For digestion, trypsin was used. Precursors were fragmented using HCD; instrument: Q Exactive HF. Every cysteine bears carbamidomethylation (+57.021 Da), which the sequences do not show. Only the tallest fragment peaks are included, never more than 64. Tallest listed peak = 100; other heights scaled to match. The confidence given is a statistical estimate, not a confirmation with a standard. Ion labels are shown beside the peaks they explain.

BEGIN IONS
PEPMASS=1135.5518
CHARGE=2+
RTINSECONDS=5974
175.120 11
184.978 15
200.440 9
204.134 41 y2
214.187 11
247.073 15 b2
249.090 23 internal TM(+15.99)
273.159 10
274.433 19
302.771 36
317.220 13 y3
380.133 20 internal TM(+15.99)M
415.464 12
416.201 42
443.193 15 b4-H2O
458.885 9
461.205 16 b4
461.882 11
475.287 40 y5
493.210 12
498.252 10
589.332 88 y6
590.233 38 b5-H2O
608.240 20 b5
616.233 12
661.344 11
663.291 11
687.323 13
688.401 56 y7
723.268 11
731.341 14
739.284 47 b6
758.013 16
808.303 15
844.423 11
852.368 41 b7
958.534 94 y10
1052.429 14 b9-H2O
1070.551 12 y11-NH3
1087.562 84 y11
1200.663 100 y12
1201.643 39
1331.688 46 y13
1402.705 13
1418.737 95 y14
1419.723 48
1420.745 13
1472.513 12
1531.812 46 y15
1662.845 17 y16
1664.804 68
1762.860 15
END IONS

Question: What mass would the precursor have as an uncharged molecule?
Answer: The m/z less the proton mass (1.00728), all multiplied by 2, is 2269.089 Da.

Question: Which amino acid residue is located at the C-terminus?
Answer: K, lysine.

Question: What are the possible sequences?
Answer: DMITM(+15.99)MLSMLEGNVVNGTIGK (prob. 99%)

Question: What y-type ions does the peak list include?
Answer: y2, y3, y5, y6, y7, y10, y11, y12, y13, y14, y15 and y16.